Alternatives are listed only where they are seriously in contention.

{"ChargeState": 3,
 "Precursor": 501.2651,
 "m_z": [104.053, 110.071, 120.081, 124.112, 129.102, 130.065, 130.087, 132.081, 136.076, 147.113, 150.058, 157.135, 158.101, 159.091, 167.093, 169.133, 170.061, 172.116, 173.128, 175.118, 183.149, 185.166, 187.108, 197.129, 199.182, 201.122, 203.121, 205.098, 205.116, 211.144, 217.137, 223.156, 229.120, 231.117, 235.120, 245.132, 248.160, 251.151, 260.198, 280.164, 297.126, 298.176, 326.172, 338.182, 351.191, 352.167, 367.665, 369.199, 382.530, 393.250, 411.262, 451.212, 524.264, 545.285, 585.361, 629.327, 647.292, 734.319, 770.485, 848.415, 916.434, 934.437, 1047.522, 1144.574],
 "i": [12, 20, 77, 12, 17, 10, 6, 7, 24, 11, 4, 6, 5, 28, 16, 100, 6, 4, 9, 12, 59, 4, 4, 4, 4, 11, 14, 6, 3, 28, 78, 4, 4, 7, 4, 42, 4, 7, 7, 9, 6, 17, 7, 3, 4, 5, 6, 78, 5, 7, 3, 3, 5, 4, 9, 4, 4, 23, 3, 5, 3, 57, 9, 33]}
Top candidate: LMLPLSLSYDH[Carbamidomethyl]R [0.90]
Formula: C67H108N18O19S
Precursor mass error: -1.6 ppm
Explained intensity: 55%
Bonds covered: 8 of 11
Order taken from the database: L1-M2, S6-L7, Y9-D10
Ion assignments:
104.05 → immonium M
110.07 → immonium H
136.08 → immonium Y
173.13 → int. LS-CO
175.12 → y1
183.15 → int. LP-CO
201.12 → int. LS
211.14 → int. LP
217.14 → a2
245.13 → b2
280.16 → int. PLS-H2O
298.18 → int. PLS
351.19 → y2-H2O
367.67 → y5²⁺
369.20 → y2
411.26 → int. LPLS
524.26 → y8²⁺
629.33 → y10²⁺
647.29 → y4
734.32 → y5
916.43 → y7-H2O
934.44 → y7
1047.52 → y8
1144.57 → y9

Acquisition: Proteins were subjected to digestion with trypsin. MS/MS acquired on Q Exactive. Where isotope peaks gave a fragment's charge, it was converted to its singly charged m/z.